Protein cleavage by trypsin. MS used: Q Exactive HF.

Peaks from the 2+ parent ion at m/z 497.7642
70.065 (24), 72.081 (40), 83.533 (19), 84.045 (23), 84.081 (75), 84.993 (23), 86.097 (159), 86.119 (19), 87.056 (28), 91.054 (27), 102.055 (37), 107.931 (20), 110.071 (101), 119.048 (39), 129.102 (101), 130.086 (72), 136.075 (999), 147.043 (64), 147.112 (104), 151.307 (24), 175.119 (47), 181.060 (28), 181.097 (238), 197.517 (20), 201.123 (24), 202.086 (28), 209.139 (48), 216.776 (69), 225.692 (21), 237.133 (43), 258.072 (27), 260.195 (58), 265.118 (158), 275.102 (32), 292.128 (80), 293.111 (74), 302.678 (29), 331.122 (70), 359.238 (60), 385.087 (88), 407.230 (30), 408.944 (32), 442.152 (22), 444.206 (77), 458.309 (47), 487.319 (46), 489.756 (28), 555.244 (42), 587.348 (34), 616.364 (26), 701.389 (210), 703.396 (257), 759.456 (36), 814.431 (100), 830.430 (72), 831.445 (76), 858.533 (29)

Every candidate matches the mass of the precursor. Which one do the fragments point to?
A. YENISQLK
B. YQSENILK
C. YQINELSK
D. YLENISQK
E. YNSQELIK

B fits best.

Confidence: near certain
Fragment matches:
84.05  immonium E-H2O
84.08  immonium K-NH3
86.10  immonium L/I
87.06  immonium N
102.06  immonium E
129.10  y1-H2O
130.09  y1-NH3
136.08  immonium Y
147.11  y1
260.20  y2
275.10  b2-NH3
292.13  b2
331.12  internal SEN
407.23  y7-H2O^2+
444.21  internal SENI
487.32  y4
616.36  y5
703.40  y6
814.43  y7-NH3
831.45  y7